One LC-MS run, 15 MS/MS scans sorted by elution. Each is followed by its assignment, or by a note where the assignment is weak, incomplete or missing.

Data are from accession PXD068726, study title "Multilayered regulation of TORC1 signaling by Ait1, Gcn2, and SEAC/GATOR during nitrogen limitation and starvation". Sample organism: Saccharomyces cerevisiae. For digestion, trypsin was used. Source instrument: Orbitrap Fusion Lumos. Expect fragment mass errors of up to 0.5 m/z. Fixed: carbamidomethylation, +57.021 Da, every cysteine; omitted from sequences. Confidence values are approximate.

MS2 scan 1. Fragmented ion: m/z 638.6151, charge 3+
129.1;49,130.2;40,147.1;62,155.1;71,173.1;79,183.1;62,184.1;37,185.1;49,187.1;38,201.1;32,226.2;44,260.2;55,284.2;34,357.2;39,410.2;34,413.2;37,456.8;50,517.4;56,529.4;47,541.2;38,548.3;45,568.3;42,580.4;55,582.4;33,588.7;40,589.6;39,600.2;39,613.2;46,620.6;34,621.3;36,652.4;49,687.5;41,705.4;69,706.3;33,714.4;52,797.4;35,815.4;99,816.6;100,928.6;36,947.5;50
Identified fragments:
mz,ion
147.1,y1 +K
613.2,y5
714.4,y6 +T
815.4,y7 +T
928.6,y8 +I
529.4,y9(2+) +E
201.1,b2 +EA
129.1,y1-18
173.1,a2
Assignment: EAETTS(ph)TGEITTNNHTK, 30% / EAETT(ph)STGEITTNNHTK, 25% / EAET(ph)TSTGEITTNNHTK, 20% / EAETTST(ph)GEITTNNHTK, 15%
Protein: Weak acid resistance protein 1 (WAR1, Q03631); Precursor neutral mass: 1912.823 Da

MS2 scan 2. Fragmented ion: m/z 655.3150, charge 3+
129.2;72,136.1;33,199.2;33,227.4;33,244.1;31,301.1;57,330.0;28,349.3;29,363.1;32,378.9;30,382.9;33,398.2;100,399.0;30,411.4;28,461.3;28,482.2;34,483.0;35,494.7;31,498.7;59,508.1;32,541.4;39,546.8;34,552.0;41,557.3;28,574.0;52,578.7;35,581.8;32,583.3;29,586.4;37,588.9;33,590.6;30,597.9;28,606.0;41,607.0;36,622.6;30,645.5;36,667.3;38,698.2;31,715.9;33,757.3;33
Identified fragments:
mz,ion
301.1,y3 +PGK
398.2,y4 +P
482.2,y9(2+)
546.8,y10(2+) +E
590.6,y11(2+) +S
552.0,b10(2+)
586.4,b5 or b11-98(2+)
622.6,precursor-98(3+)
399.0,y4+i
Assignment: VRNSEQASETS(ph)PTVPPGK, 50% / VRNSEQASETSPT(ph)VPPGK, 25% / VRNSEQASET(ph)SPTVPPGK, 10%
Protein: Probable lipase MIL1 (MIL1, P43564); Precursor neutral mass: 1962.923 Da

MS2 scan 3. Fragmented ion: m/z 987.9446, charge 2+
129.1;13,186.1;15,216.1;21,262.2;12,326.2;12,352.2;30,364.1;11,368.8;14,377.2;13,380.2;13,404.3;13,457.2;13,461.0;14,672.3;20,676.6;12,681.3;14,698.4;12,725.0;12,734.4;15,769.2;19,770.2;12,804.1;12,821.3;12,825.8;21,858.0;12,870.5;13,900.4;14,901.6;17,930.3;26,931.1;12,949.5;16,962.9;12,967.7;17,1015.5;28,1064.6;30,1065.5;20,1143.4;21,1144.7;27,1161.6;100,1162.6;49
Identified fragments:
mz,ion
262.2,y2 +DK
377.2,y3 +D
870.5,y7
1064.6,y9 +PP
1161.6,y10 +P
216.1,b2 +SK
129.1,y1-18
457.2,b5-98
1144.7,b11-98 or y10-17
1065.5,y9+i
1162.6,y10+i
Assignment: SKTS(ph)AQMPPPHENIDDK, 50% / SKT(ph)SAQMPPPHENIDDK, 35% / S(ph)KTSAQMPPPHENIDDK, 10%
Protein: Ammonium transporter MEP2 (MEP2, P41948); Precursor neutral mass: 1973.875 Da

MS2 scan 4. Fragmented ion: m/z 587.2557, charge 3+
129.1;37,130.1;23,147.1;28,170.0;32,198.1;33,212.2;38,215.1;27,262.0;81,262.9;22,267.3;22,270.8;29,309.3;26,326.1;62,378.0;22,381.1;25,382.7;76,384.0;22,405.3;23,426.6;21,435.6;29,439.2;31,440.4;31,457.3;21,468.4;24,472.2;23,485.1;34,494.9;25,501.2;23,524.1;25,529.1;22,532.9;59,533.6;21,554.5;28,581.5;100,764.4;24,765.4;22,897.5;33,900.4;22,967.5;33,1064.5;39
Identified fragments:
mz,ion
147.1,y1 +K
262.0,y2 +D
435.6,y7(2+)
967.5,y8 +P
1064.5,y9 +P
532.9,y9(2+)
129.1,y1-18
472.2,y4-18
426.6,y7-18(2+)
501.2,b5-98
468.4,b4 or y12-18(3+)
554.5,precursor-98(3+)
Assignment: TS(ph)AQMPPPHENIDDK, 60% / T(ph)SAQMPPPHENIDDK, 40%
Protein: Ammonium transporter MEP2 (MEP2, P41948); Precursor neutral mass: 1758.745 Da

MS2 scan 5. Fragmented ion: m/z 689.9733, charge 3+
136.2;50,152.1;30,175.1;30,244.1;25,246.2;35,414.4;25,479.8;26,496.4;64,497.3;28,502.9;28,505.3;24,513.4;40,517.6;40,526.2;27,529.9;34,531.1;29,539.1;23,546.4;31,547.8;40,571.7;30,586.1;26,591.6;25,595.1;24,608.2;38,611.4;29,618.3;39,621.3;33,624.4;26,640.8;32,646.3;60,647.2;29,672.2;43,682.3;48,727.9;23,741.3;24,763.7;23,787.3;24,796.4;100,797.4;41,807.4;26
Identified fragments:
mz,ion
175.1,y1 +R
246.2,y2 +A
496.4,y4 +LH
611.4,y5 +D
682.3,y6 +A
796.4,y7 +N
526.2,b5-18
136.2,immonium Y
497.3,y4+i
797.4,y7+i
Assignment: TSSTS(ph)SHYNNINADLHAR, 35% / TSSTSS(ph)HYNNINADLHAR, 25% / TS(ph)STSSHYNNINADLHAR, 15% / TSS(ph)TSSHYNNINADLHAR, 5%
Precursor neutral mass: 2066.898 Da

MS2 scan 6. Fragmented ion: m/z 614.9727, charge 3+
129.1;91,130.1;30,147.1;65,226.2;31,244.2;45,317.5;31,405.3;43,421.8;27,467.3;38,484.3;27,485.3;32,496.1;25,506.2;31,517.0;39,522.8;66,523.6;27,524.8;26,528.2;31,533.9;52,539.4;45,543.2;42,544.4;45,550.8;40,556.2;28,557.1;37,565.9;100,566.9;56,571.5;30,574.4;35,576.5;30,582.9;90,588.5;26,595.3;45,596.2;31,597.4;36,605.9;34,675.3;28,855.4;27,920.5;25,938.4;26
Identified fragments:
mz,ion
147.1,y1 +K
485.3,y4 +PIK
595.3,b5
405.3,b7(2+) +LT
920.5,b8-17
226.2,a2
129.1,a1 or y1-18
467.3,b4 or y4-18
Assignment: RPNVQLTQSS(ph)S(ph)PIKK, 45% / RPNVQLTQS(ph)SS(ph)PIKK, 30% / RPNVQLTQS(ph)S(ph)SPIKK, 5%
Protein: Chromosomal passenger complex protein BIR1 (BIR1, P47134); Precursor neutral mass: 1841.896 Da

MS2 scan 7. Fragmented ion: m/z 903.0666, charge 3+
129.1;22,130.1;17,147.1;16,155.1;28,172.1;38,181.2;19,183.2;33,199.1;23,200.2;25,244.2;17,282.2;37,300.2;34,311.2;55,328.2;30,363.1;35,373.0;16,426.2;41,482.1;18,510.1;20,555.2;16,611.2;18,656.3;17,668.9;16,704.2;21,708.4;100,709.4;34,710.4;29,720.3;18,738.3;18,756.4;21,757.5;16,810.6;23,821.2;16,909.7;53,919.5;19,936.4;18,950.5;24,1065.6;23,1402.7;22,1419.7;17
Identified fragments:
mz,ion
147.1,y1 +K
363.1,y3 +SE
708.4,y6 +PTF
950.5,y8 +NK
1065.6,y9 +D
200.2,b2 +QA
328.2,b3 +Q
936.4,b17(2+)
129.1,y1-18
668.9,y12-98(2+)
311.2,b3-17
426.2,b4-17
555.2,b5-17
656.3,b6-17
172.1,a2
300.2,a3
709.4,y6+i
Assignment: QAQDETTPTTVTSS(ph)DDNKPTFSEK, 35% / QAQDETTPTTVTS(ph)SDDNKPTFSEK, 30% / QAQDETT(ph)PTTVTSSDDNKPTFSEK, 5% / QAQDETTPTTVT(ph)SSDDNKPTFSEK, 5%
Precursor neutral mass: 2706.178 Da

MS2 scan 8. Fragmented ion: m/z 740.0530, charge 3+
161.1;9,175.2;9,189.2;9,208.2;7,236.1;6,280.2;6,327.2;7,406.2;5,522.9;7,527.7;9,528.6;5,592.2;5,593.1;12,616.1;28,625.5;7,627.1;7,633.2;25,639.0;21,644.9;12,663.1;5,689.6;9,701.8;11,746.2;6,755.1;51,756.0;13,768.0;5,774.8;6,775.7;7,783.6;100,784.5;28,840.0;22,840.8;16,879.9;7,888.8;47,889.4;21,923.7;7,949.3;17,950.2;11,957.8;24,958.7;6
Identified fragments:
mz,ion
175.2,y1 +R
957.8,y8
592.2,y10(2+) +KP
663.1,y12(2+) +AA
755.1,y14(2+) +PS
783.6,y15(2+) +G
522.9,y15(3+)
840.0,y16(2+) +L
888.8,y17(2+) +P
593.1,y17(3+)
189.2,b2 +TS
746.2,y14-18(2+)
949.3,b19-18(2+)
161.1,a2
958.7,y8+i
Assignment: TSSS(ph)PLGPSAAKPRPSLLSER, 70% / TSS(ph)SPLGPSAAKPRPSLLSER, 20% / TS(ph)SSPLGPSAAKPRPSLLSER, 5%
Protein: Protein WHI4 (WHI4, Q07655); Precursor neutral mass: 2217.137 Da

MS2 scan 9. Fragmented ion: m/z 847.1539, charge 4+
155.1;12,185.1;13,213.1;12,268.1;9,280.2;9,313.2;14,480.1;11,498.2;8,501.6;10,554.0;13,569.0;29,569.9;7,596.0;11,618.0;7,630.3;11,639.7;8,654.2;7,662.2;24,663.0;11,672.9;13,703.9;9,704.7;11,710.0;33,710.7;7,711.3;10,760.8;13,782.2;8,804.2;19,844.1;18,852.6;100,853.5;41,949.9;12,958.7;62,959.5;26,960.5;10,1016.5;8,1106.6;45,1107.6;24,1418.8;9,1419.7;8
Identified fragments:
mz,ion
782.2,y6
1106.6,y9 +PNL
618.0,y10(2+) +K
1418.8,y12 +PS
710.0,y12(2+)
804.2,y14(2+) +ST
852.6,y15(2+) +P
569.0,y15(3+)
958.7,y17(2+) +PD
639.7,y17(3+)
710.7,y19(3+) +NV
280.2,b3-98
554.0,y9(2+) or y4
949.9,y17-17(2+) or y17-18(2+)
1107.6,y9+i
1419.7,y12+i
Assignment: S(ph)LPSSSTTNTNSNVPDPSTPSKPNLEVNHQR, 20% / SLPS(ph)SSTTNTNSNVPDPSTPSKPNLEVNHQR, 15% / SLPSSS(ph)TTNTNSNVPDPSTPSKPNLEVNHQR, 15% / SLPSS(ph)STTNTNSNVPDPSTPSKPNLEVNHQR, 15%
Precursor neutral mass: 3384.586 Da

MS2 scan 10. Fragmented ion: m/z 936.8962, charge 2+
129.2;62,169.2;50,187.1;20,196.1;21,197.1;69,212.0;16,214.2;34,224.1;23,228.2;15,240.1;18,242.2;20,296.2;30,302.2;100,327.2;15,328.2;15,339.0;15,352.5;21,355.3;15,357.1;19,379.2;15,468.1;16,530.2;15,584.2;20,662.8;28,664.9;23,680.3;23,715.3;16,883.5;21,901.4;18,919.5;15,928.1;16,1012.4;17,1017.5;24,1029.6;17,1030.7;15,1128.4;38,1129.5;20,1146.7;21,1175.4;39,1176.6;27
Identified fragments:
mz,ion
1017.5,y9
901.4,y16(2+)
187.1,b2 +AD
302.2,b3 +D
530.2,b5 +MP
129.2,y1-18
919.5,y9-98
1146.7,y11-98
169.2,b2-18
928.1,precursor-18(2+)
Assignment: ADDMPVVQADNQTS(ph)SSK, 30% / ADDMPVVQADNQTSS(ph)SK, 25% / ADDMPVVQADNQTSSS(ph)K, 25% / ADDMPVVQADNQT(ph)SSSK, 15%
Protein: Vacuolar basic amino acid transporter 4 (VBA4, Q04602); Precursor neutral mass: 1871.778 Da

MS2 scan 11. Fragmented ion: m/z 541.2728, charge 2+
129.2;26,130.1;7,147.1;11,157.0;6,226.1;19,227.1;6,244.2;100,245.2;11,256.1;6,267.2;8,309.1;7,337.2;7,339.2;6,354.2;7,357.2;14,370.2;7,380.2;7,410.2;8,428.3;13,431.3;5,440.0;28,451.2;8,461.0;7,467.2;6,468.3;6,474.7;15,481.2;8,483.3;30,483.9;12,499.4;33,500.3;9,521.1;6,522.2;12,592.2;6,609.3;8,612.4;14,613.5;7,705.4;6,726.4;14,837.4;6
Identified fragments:
mz,ion
147.1,y1 +K
244.2,y2 +P
357.2,y3 +L
428.3,y4 +A
499.4,y5 +A
612.4,y6 +L
726.4,y7 +N
129.2,y1-18
226.1,y2-18
410.2,y4-18
157.0,b2-98
837.4,b9-98
500.3,y5+i
613.5,y6+i
Assignment: SS(ph)TNLAALPK, 55% / S(ph)STNLAALPK, 40%
Protein: Protein ROD1 (ROD1, Q02805); Precursor neutral mass: 1080.531 Da

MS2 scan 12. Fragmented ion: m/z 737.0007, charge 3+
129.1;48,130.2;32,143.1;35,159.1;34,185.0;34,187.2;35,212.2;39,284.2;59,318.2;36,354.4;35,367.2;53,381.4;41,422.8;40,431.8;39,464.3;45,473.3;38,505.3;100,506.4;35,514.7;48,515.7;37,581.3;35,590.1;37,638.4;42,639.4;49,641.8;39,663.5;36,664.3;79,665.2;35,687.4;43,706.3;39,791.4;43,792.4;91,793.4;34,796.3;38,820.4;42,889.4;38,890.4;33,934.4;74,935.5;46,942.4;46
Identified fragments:
mz,ion
505.3,y4
706.3,y6 +SN
820.4,y7 +N
934.4,y8 +N
638.4,b11(2+)
796.3,b14(2+) +NNS
664.3,b6-98
431.8,b8-98(2+)
129.1,a1 or y1-18
506.4,y4+i
665.2,b6-98+i
935.5,y8+i
Assignment: RGST(ph)IS(ph)PTTTINNSNPNFK, 20% / RGS(ph)TIS(ph)PTTTINNSNPNFK, 15% / RGSTIS(ph)PTT(ph)TINNSNPNFK, 15% / RGSTIS(ph)PTTT(ph)INNSNPNFK, 15%
Precursor neutral mass: 2207.980 Da

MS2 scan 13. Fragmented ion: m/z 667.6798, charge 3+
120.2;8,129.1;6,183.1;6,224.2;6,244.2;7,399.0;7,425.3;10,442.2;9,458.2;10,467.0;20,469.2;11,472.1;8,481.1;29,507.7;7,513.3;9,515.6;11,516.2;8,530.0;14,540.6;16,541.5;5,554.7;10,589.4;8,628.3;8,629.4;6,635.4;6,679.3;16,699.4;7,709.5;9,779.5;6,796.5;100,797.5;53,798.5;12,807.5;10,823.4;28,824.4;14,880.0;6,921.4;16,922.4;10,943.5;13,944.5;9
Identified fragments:
mz,ion
442.2,y4
628.3,y6 +SV
699.4,y7 +A
796.5,y8 +P
943.5,y9 +F
244.2,b2 +RS
807.5,b7
921.4,b8 +N
530.0,b9(2+) +H
425.3,y4-17
513.3,b5-98
709.5,b7-98
823.4,b8-98
481.1,b9-98(2+)
554.7,b10-98(2+)
129.1,a1
120.2,immonium F
797.5,y8+i
824.4,b8-98+i
922.4,b8+i
944.5,y9+i
Assignment: RSVST(ph)PVNHFPASVPGLR, 60% / RSVS(ph)TPVNHFPASVPGLR, 30% / RS(ph)VSTPVNHFPASVPGLR, 10%
Protein: Putative transcription factor SEF1 (SEF1, P34228); Precursor neutral mass: 2000.018 Da

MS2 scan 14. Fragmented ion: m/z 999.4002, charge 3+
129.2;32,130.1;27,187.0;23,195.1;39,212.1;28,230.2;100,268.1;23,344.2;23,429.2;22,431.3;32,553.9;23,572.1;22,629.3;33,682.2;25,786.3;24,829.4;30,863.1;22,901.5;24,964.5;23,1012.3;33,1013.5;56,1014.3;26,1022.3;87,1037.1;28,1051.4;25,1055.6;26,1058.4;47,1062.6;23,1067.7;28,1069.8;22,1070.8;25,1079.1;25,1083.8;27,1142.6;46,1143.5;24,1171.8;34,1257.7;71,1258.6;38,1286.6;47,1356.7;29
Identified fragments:
mz,ion
431.3,y4
829.4,y7 +ERI
1062.6,y17(2+)
230.2,b2 +TQ
344.2,b3 +N
129.2,y1-18
1055.6,y9-18
1142.6,y10-98
1257.7,y11-98
629.3,y11-98(2+)
1356.7,y12-98
1013.5,y17-98(2+)
212.1,b2-18
1022.3,b9-18
1143.5,y10-98+i
1258.6,y11-98+i
Assignment: TQNDGEIDS(ph)DEEEVDS(ph)DEERIGQVK, 90%
Monoisotopic mass: 2995.1493 Da; Mass error: +9.8 ppm; Matched intensity: 51%; Protein: Transcription elongation factor 1 (ELF1, P36053); Precursor neutral mass: 2995.179 Da

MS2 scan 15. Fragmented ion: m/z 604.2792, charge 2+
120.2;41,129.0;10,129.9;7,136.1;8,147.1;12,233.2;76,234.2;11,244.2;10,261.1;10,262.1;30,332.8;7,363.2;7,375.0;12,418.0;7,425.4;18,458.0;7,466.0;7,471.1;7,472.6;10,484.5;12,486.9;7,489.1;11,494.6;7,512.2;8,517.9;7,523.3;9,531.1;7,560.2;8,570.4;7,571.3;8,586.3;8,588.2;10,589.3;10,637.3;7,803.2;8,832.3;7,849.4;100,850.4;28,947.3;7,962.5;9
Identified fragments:
mz,ion
147.1,y1 +K
262.1,y2 +D
375.0,y3 +I
489.1,y4 +N
803.2,y6 +S(ph)F
947.3,y8 +GS
261.1,b2 +FL
129.0,y1-18
471.1,y4-18
849.4,y8-98
425.4,y8-98(2+)
962.5,y9-98
233.2,a2
244.2,y2-18 or b2-17
850.4,y8-98+i
Assignment: FLGSS(ph)FNIDK, 60% / FLGS(ph)SFNIDK, 35%
Protein: Serine/threonine-protein kinase GIN4 (GIN4, Q12263); Precursor neutral mass: 1206.544 Da